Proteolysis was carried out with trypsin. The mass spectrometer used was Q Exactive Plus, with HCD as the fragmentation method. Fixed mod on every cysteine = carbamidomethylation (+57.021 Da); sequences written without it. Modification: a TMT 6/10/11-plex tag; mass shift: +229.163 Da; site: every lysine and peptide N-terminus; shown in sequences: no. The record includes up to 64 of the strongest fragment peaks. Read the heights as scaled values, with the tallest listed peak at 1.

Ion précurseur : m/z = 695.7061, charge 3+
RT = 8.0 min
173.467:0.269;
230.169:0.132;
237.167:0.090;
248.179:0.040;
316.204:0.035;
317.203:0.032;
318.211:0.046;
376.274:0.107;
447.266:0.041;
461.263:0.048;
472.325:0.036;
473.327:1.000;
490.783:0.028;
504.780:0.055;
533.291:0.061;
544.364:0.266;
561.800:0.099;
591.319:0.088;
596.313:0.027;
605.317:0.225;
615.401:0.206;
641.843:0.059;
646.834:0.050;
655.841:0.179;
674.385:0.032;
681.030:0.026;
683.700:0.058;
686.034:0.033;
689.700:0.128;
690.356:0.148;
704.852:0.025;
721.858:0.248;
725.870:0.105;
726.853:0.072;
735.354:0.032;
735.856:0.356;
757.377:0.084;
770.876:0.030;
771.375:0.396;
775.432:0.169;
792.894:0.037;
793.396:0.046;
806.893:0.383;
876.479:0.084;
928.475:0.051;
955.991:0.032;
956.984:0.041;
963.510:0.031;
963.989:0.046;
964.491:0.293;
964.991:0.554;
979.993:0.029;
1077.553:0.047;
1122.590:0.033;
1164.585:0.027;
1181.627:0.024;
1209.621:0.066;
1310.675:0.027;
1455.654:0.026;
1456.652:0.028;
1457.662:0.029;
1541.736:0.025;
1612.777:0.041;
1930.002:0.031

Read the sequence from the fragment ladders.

The uncharged mass of the precursor at m/z 695.7061 (3+) is 2084.096 Da.

Series: y; read from: C-terminus; start: water plus a proton (19.018):
y1 376.274: +357.256 = K(+229.16)
y2 473.327: +97.053 = P
y3 544.364: +71.037 = A
y4 615.401: +71.037 = A
y5 775.432: +160.031 = C(+57.02)
y6 876.479: +101.047 = T
y7 963.510: +87.031 = S
y(n) 1077.553: +114.043 = perhaps N, or G + G
y(n) 1164.585: +87.032 = S
The gap from the last y ion to the whole peptide (MH+) is 920.52, which corresponds to an unread stretch

b ions: N-terminus first, starting mass one proton (1.007):
b(n) 1122.590: +1121.583 = an unread stretch
b(n) 1209.621: +87.031 = S
b(n) 1310.675: +101.054 = T
b(n) 1541.736: +231.061 = tentatively A + C(+57.02), order unknown
b(n) 1612.777: +71.041 = A
Gap from the last b ion to MH+ - H2O: 454.32 = tentatively K(+229.16) + P, order unknown

Reading, N- to C-terminus: [gap 920.52]S[gap 114.043]STCAAPK (unresolved stretches are given as masses).

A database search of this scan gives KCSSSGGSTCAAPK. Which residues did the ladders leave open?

920.52: (tmt)-K(tmt)C(cam)SS, 920.516 by calculation
114.043: GG, 114.043 by calculation
The whole peptide comes to 2084.096 Da, against 2084.096 measured.

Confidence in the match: very high
Fragment ions: 230.169 = cleaved tag; 237.167 = y2 2+; 376.274 = y1; 461.263 = b4 2+; 473.327 = y2; 504.780 = b5 2+; 533.291 = b6 2+; 544.364 = y3; 561.800 = b7 2+; 596.313 = b8-H2O 2+; 605.317 = b8 2+; 615.401 = y4; 646.834 = b9-H2O 2+; 655.841 = b9 2+; 689.700 = precursor-H2O 3+; 726.853 = b10-H2O 2+; 735.856 = b10 2+; 771.375 = b11 2+; 775.432 = y5; 806.893 = b12 2+; 876.479 = y6; 963.510 = y7; 1077.553 = y9; 1122.590 = b7; 1164.585 = y10; 1181.627 = a8; 1209.621 = b8; 1310.675 = b9; 1541.736 = b11; 1612.777 = b12